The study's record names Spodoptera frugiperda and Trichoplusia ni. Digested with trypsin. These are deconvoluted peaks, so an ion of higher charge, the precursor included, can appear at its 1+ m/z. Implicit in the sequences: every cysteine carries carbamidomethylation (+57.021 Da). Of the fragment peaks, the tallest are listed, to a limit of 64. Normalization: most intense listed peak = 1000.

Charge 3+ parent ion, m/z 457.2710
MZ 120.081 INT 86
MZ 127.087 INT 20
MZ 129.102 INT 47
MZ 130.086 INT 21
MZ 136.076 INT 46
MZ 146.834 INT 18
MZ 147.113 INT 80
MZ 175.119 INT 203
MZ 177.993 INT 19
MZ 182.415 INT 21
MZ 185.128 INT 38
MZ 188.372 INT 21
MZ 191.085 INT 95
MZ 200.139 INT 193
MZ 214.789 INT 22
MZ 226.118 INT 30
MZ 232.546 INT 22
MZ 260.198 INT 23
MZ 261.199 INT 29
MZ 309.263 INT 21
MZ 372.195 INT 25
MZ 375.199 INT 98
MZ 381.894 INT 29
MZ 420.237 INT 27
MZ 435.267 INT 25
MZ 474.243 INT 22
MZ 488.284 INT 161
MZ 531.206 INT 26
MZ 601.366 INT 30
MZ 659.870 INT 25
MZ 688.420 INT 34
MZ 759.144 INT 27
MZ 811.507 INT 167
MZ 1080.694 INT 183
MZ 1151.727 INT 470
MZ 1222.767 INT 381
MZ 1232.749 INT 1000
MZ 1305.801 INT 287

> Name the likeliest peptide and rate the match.
M[Oxidation]AALRPLLLAER - 99%

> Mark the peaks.
mz,ion
1151.727,y10
1222.767,y11
175.119,y1
1080.694,y9
811.507,y7
488.284,y4
375.199,y3
191.085,a2
185.128,int(AL)
226.118,b3-CH4SO
601.366,y5

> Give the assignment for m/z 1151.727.
m/z 1151.727 is assigned as y10, that is, the last 10 residues (ALRPLLLAER), charge 1+.

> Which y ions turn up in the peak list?
y1, y3, y4, y5, y7, y9, y10 and y11.

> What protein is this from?
Menin (LOC118265296, A0A9R0EHK5, Spodoptera frugiperda), residues 516 to 527 (not unique: other genes encoding it, 1).

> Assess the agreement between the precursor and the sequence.
m/z (calc) = 457.2710; error = 0.0 ppm.